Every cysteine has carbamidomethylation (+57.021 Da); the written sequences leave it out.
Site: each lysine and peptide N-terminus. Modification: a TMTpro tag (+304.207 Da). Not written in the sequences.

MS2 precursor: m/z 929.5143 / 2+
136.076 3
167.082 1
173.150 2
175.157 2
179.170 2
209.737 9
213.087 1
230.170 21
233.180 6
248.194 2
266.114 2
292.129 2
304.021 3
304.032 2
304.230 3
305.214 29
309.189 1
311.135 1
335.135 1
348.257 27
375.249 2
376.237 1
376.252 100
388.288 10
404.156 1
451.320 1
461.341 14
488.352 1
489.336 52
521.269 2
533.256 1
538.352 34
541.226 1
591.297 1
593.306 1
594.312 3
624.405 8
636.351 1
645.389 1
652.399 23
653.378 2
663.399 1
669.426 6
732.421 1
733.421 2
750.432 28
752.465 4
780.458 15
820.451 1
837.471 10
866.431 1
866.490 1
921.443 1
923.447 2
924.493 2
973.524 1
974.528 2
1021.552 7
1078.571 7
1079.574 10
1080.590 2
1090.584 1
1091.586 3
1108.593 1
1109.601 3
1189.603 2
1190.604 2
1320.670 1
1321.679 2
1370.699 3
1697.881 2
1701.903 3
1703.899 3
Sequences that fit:
  AIYQGPSSPDKS (near certain, 99%)
Molecular formula: C70[13C]14H134N16[15N]4O26 | Precursor error: +0.6 ppm | Bond coverage: 8 of 11 | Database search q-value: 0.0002 | Species: Rattus norvegicus | Observed mass: 1857.014 Da | Residues whose order the peaks leave open: G5-P6, K11-S12
Fragment matches:
  136.076 immonium Y
  213.087 int PD
  292.129 int YQ
  305.214 intact tag
  348.257 a(1)
  376.252 b(1)
  461.341 a(2)
  489.336 b(2)
  538.352 y(2)
  624.405 a(3)
  636.351 y(3)-NH3
  645.389 int PDK
  652.399 b(3)
  653.378 y(3)
  732.421 y(4)-H2O
  750.432 y(4)
  752.465 a(4)
  780.458 b(4)
  820.451 b(5)-NH3
  924.493 y(6)
  1078.571 y(8)
  1090.584 b(8)-H2O
  1108.593 b(8)
  1189.603 y(9)-NH3
  1190.604 y(9)-NH3 13C
  1320.670 b(10)

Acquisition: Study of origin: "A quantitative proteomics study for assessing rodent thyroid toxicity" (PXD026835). Derived from Rattus norvegicus. Sample conditions: strain: Wistar (RjHan:WI), male; material: liver; fraction: 1. The proteins had been digested by trypsin. Which instrument and fragmentation? Q Exactive HF and HCD.